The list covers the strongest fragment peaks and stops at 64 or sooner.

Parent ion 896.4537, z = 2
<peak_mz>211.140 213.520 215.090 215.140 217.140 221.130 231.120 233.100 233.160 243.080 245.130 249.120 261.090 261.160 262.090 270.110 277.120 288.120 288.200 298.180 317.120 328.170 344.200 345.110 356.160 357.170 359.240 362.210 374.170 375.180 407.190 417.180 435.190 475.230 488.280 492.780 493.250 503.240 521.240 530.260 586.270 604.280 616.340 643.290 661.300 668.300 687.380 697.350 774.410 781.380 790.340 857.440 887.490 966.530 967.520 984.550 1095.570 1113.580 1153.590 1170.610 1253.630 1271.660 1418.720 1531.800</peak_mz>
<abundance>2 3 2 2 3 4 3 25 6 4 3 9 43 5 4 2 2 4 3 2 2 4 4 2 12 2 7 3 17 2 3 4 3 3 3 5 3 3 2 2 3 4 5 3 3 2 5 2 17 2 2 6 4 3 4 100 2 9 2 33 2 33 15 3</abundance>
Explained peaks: 288.200 (y2), 359.240 (y3), 488.280 (y4), 616.340 (y5), 687.380 (y6), 774.410 (y7), 887.490 (y8), 984.550 (y9), 492.780 (y9++), 1113.580 (y10), 1170.610 (y11), 1271.660 (y12), 1418.720 (y13), 1531.800 (y14), 261.090 (b2), 374.170 (b3), 521.240 (b4), 966.530 (y9-H2O), 967.520 (y9-NH3), 1095.570 (y10-H2O), 1153.590 (y11-NH3), 1253.630 (y12-H2O), 243.080 (b2-H2O), 356.160 (b3-H2O), 503.240 (b4-H2O), 604.280 (b5-H2O), 661.300 (b6-H2O), 790.340 (b7-H2O), 233.100 (a2), 493.250 (a4), 245.130 (internal ML), 261.160 (internal LF), 270.110 (internal TGE-H2O), 288.120 (internal TGE), 435.190 (internal FTGE)
Sequence: EMLFTGEPISAQEALR
Assignment confidence: very strong, 99%
PTMs: none
Formula: C78H126N20O26S
Calculated mass: 1790.8873 Da
Intensity explained: 81%
Cleavages seen: 13 of 15
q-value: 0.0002
Peptide ends: one end was not made by the enzyme
Residues the ladder does not order: E1-M2, L15-R16

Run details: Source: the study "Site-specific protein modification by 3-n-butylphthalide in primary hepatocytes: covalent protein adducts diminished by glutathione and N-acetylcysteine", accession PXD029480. The sample was taken from Rattus norvegicus. Proteins were subjected to digestion with trypsin. Acquisition was done on Q Exactive HF-X.